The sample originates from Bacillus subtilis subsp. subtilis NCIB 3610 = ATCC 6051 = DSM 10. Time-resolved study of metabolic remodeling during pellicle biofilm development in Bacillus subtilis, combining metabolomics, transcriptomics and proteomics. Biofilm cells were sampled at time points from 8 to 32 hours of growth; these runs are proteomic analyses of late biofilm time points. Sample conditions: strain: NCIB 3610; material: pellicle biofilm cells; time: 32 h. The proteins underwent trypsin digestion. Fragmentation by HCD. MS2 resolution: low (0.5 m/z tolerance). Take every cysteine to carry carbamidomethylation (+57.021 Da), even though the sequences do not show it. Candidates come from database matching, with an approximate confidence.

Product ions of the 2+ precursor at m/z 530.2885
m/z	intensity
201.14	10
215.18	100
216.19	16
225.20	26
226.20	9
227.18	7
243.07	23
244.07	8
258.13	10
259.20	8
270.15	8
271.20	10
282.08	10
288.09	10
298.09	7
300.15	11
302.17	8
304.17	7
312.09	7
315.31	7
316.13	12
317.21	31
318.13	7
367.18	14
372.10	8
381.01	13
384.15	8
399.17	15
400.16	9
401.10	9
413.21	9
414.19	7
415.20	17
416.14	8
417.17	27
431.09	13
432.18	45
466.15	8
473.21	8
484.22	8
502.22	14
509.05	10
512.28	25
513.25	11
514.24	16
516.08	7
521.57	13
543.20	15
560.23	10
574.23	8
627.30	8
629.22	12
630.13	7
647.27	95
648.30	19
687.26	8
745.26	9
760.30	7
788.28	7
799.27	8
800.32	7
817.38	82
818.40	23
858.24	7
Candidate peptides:
1. EIGLSQDGLK, confident
PTMs: none; Organism: Bacillus subtilis; Observed mass: 1058.562 Da; Residues the ladder does not order: E1-I2, G8-K10
Peak labels: 317.21 is y3, 432.18 is y4, 560.23 is y5, 647.27 is y6, 760.30 is y7, 817.38 is y8, 243.07 is b2, 300.15 is b3, 413.21 is b4, 415.20 is y4-NH3, 543.20 is y5-NH3, 282.08 is b3-H2O, 215.18 is a2, 648.30 is y6 isotope, 818.40 is y8 isotope